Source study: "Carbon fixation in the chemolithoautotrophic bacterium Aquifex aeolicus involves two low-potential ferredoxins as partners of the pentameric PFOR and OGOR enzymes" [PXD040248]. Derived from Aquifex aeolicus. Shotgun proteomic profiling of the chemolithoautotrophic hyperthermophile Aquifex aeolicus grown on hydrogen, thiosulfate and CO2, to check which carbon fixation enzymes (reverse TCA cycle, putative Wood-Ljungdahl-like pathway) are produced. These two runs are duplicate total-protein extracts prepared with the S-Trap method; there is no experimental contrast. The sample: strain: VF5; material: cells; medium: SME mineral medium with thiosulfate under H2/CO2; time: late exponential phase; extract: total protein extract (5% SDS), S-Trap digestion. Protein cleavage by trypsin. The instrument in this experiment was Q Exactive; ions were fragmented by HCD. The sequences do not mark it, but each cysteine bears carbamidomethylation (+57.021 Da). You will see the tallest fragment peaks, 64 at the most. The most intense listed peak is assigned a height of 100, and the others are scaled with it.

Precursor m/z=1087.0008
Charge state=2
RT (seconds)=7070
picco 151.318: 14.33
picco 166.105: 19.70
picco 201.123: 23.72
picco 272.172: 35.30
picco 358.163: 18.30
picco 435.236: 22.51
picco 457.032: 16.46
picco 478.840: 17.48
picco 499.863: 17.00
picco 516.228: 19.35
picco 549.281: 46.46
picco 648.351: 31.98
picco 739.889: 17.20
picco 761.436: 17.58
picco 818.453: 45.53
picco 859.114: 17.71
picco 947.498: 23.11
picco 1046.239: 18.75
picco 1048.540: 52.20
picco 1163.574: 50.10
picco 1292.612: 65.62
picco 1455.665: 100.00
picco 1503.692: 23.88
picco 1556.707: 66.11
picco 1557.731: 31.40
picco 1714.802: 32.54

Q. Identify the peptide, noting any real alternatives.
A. LDETGTTYEDTEGLVNYPR - 0.99

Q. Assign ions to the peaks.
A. 1455.665 y12+ | 1556.707 y13+ | 1292.612 y11+ | 1048.540 y9+ | 1163.574 y10+ | 549.281 y4+ | 818.453 y7+ | 272.172 y2+ | 1714.802 y15+ | 648.351 y5+ | 201.123 a2+ | 947.498 y8+ | 435.236 y3+ | 516.228 b5+ | 358.163 b3+ | 761.436 y6+

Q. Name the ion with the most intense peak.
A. m/z 1455.665 is labelled y12+, which refers to the last 12 residues (YEDTEGLVNYPR), charge 1+.

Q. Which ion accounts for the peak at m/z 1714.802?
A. The peak at m/z 1714.802 is y15+: the last 15 residues (GTTYEDTEGLVNYPR), charge 1+.

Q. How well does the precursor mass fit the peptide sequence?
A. Error +0.5 ppm vs. calculated m/z 1087.0002.